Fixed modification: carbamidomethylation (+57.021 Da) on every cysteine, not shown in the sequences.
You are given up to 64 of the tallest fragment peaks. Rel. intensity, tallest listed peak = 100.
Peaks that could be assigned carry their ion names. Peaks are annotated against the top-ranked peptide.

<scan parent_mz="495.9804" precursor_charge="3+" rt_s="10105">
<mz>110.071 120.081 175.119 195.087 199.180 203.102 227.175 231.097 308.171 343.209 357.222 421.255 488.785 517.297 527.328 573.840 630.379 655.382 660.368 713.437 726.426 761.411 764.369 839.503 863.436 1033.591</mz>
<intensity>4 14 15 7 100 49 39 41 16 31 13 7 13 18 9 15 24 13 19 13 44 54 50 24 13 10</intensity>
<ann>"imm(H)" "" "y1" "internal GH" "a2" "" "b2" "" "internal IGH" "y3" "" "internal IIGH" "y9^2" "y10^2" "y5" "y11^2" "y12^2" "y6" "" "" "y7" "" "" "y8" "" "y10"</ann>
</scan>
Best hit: LLIIGHLAQALPAR (secure)
Formula: C69H120N20O16; Precursor error: +0.2 ppm; Share of listed intensity explained: 60%; Cleavages seen: 10 of 13; Protein's organism: Pseudomonas putida

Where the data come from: Species of origin: Pseudomonas putida KT2440. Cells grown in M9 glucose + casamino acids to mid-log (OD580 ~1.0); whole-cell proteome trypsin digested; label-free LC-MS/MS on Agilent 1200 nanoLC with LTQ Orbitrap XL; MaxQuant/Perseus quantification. Sample conditions: strain: PaW85 (KT2440 isogenic); material: whole cells; genotype: rluA deletion; medium: M9 glucose + casamino acids; time: mid-log phase. Cleavage enzyme: trypsin. Note that the instrument was LTQ Orbitrap XL.